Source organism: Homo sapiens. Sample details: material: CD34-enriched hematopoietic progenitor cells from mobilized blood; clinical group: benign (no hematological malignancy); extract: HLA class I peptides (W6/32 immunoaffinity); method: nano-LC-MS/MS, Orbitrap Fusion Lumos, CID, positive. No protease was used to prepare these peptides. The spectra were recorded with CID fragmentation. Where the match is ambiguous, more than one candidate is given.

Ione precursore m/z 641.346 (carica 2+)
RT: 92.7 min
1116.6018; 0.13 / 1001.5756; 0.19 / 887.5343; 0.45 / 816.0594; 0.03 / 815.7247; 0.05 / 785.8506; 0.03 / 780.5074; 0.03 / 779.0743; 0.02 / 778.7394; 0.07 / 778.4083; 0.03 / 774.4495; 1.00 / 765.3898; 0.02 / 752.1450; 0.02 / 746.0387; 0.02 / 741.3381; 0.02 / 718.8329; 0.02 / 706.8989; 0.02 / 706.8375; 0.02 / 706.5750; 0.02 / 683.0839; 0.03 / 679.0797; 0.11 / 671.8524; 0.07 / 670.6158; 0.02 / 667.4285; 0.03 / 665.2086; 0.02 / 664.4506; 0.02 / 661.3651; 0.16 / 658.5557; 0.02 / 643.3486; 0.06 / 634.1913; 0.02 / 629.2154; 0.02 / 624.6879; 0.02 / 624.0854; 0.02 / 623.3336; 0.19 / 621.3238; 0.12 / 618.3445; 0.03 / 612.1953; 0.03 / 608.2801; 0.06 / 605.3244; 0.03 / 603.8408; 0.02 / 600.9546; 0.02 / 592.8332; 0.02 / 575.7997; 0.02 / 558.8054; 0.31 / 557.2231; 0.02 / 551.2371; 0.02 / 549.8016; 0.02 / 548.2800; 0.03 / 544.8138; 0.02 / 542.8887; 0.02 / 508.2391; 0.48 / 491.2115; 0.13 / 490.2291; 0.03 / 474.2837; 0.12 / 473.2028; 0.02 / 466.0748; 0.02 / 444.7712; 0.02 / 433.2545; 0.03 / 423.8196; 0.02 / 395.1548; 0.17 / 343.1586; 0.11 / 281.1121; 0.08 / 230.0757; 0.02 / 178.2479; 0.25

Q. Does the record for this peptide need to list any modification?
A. The answer is no.

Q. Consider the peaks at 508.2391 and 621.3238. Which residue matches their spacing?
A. The two peaks differ by 113.0847; this matches leucine or isoleucine (L/I), residue mass 113.0841.

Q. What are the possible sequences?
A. RYLDLILNDF (confident)

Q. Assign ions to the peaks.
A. {"774.4495": "b6", "508.2391": "y4", "887.5343": "b7", "558.8054": "b9(2+)", "1001.5756": "b8", "395.1548": "y3", "661.3651": "b5", "1116.6018": "b9", "491.2115": "y4-NH3", "621.3238": "y5", "343.1586": "int LND", "281.1121": "y2", "643.3486": "b5-H2O", "548.2800": "b4", "433.2545": "b3", "490.2291": "y4-H2O", "549.8016": "b9-H2O(2+)", "230.0757": "int ND"}

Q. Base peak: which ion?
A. Ion: b6. m/z: 774.4495. Corresponds to the first 6 residues (RYLDLI), charge 1+.

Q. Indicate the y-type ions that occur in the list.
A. y2, y3, y4 and y5.

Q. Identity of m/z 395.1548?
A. m/z 395.1548 is labelled y3, which refers to the last 3 residues (NDF), charge 1+.

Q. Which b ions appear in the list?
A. b3, b4, b5, b6, b7, b8 and b9.